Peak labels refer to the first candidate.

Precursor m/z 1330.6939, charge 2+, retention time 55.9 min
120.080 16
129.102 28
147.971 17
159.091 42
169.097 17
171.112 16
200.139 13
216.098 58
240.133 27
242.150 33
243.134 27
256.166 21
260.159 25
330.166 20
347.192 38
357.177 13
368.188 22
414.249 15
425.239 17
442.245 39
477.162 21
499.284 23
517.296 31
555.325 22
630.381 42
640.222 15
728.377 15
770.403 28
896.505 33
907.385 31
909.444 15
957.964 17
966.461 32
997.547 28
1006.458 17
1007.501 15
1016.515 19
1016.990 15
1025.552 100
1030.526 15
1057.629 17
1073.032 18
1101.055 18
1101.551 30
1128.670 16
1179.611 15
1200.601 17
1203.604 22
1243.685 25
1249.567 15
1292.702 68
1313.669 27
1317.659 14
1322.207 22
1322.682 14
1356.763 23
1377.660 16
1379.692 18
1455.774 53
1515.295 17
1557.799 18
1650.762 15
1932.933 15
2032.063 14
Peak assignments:
260.159: y2 +QL
347.192: y3 +S
517.296: y5 +GL
630.381: y6 +L
256.166: b3 +AAL
442.245: b4 +W
555.325: b5 +L
896.505: b8 +QGR
1025.552: b9 +E
1179.611: b11 +PG
1292.702: b12 +L
1455.774: b13 +Y
728.377: b13 2+
966.461: b17 2+
1101.055: b20 2+ +VLG
242.150: y2-H2O
243.134: y2-NH3
330.166: y3-NH3
499.284: y5-H2O
1101.551: y20-NH3 2+
770.403: b14-NH3 2+
957.964: b17-NH3 2+
1007.501: b18-NH3 2+
414.249: a4
997.547: a9
171.112: internal-GL
216.098: internal-SQ
477.162: internal-TMED
159.091: W immonium
Possible peptides:
#1 AALWLQGREPGLYTMEDVLGLSQL | 99%
Modifications: none; Calculated monoisotopic mass: 2659.3680 Da; Intensity explained: 59%; Bond coverage: 14 of 23; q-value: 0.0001; Organism: Akkermansia muciniphila; Neutral mass: 2659.373 Da; Order taken from the database: A1-L3, Q6-R8, P10-G11, T14-D17, Q23-L24

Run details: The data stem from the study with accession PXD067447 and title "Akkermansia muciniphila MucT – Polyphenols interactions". This sample is of Akkermansia muciniphila ATCC BAA-835 origin. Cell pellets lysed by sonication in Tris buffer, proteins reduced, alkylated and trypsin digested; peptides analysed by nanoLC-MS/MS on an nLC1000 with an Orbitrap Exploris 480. Conditions of this sample: strain: MucT (ATCC BAA-835); material: cells; medium: basal medium; treatment: vehicle control; time: 12 h. Protease: trypsin. Fragment spectra were generated by HCD and measured on Orbitrap Exploris 480.